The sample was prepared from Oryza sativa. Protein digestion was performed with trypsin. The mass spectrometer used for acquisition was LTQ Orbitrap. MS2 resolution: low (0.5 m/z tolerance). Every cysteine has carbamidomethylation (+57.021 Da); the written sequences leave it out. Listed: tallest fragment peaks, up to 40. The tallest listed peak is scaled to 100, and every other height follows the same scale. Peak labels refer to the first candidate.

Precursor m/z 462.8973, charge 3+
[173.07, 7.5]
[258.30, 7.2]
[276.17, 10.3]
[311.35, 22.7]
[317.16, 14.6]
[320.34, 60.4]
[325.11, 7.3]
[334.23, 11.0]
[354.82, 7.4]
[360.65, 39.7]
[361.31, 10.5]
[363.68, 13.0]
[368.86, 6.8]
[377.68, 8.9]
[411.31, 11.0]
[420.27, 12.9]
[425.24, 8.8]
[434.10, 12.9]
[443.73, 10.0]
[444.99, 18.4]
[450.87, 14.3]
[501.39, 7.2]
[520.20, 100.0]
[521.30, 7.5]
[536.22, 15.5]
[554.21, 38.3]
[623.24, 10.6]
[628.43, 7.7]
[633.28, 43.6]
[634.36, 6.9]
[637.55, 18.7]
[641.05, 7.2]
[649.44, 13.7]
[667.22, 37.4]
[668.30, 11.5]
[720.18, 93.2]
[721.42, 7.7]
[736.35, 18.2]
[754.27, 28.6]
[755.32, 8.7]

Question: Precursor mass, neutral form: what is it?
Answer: 1385.670 Da, found by subtracting 1.00728 from the m/z and multiplying the difference by 3.

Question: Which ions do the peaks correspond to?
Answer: 276.17 is y2 +EK | 520.20 is y4 +DE | 633.28 is y5 +L | 317.16 is y5(2+) | 720.18 is y6 +S | 360.65 is y6(2+) | 637.55 is y11(2+) | 554.21 is b5 | 667.22 is b6 +I | 334.23 is b6(2+) | 754.27 is b7 +S | 377.68 is b7(2+) | 434.10 is b8(2+) +L | 628.43 is y11-H2O(2+) | 536.22 is b5-H2O | 325.11 is b6-H2O(2+) | 736.35 is b7-H2O | 368.86 is b7-H2O(2+) | 173.07 is a2 | 425.24 is b8-H2O(2+) or y11(3+) | 521.30 is y4 13C | 634.36 is y5 13C | 668.30 is b6 13C | 755.32 is b7 13C

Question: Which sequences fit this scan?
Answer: ISHESISLDEEK
Match confidence: 0.99
Competing matches: -